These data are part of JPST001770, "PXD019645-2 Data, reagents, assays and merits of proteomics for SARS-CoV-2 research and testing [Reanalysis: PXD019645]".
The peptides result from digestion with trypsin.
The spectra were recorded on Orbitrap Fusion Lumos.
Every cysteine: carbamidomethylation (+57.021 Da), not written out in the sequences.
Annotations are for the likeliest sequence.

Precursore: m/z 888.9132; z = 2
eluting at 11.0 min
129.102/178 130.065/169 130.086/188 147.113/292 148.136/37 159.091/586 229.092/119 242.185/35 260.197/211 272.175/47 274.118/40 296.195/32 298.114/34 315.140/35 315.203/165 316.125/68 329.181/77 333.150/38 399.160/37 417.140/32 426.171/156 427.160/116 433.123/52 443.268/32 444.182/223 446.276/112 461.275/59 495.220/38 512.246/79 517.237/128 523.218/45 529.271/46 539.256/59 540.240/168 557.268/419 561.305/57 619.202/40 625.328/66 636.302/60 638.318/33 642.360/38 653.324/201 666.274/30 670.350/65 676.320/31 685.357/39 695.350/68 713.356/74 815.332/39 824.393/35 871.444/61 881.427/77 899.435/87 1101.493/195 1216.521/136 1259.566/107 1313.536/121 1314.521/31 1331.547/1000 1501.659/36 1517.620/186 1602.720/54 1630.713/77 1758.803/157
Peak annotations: 147.113 = y1 +K | 260.197 = y2 +L | 446.276 = y3 +W | 561.305 = y4 +D | 676.320 = y5 +D | 824.393 = y14++ | 517.237 = b5 | 713.356 = b7 +PV | 899.435 = b8 +W | 1101.493 = b10 +SD | 1216.521 = b11 +D | 1331.547 = b12 +D | 666.274 = b12++ | 1517.620 = b13 +W | 1630.713 = b14 +L | 129.102 = y1-H2O | 130.086 = y1-NH3 | 242.185 = y2-H2O | 695.350 = b7-H2O | 881.427 = b8-H2O | 1313.536 = b12-H2O | 1314.521 = b12-NH3 | 685.357 = a7 | 871.444 = a8 | 1602.720 = a14 | 274.118 = int WS | 417.140 = int DDW | 433.123 = int SDDD | 159.091 = immonium W
Sequence: EGSSRPVWSDDDWLK
How sure: very high, 99%
Runners-up: none in contention
Precursor error: +0.2 ppm
Explained intensity: 57%
Backbone bonds with an ion: 9 of 14
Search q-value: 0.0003
Measured neutral mass: 1775.812 Da
Order not shown by the fragments: G2-R5, P6-V7, S9-D10